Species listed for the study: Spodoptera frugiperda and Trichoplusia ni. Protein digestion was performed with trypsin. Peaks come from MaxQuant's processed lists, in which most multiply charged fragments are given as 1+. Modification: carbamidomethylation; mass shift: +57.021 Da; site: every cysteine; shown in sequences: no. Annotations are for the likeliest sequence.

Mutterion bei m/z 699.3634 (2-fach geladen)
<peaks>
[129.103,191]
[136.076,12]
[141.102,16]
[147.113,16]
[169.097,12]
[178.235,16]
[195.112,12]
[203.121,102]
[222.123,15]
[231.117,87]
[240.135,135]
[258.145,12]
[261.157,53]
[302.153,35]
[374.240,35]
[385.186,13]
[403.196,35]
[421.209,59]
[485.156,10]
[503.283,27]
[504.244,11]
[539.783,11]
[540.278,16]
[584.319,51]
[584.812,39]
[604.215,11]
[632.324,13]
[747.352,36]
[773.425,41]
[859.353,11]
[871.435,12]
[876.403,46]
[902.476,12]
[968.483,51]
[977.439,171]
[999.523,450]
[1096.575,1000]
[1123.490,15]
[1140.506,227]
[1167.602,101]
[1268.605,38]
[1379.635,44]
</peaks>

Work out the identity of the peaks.
147.113 (y1+ +K), 773.425 (y7+), 902.476 (y8+ +E), 999.523 (y9+ +P), 1096.575 (y10+ +P), 231.117 (b2+ +MV), 302.153 (b3+ +A), 129.103 (y1-H2O+), 539.783 (y10-H2O++), 540.278 (y10-NH3++), 203.121 (a2+), 141.102 (internal AP-CO), 169.097 (internal AP), 195.112 (internal PP)

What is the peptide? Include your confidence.
MVAPPESQRPASK, probability 99%

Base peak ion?
The peak at m/z 1096.575 comes from y10+, that is, the last 10 residues (PPESQRPASK), charge 1+.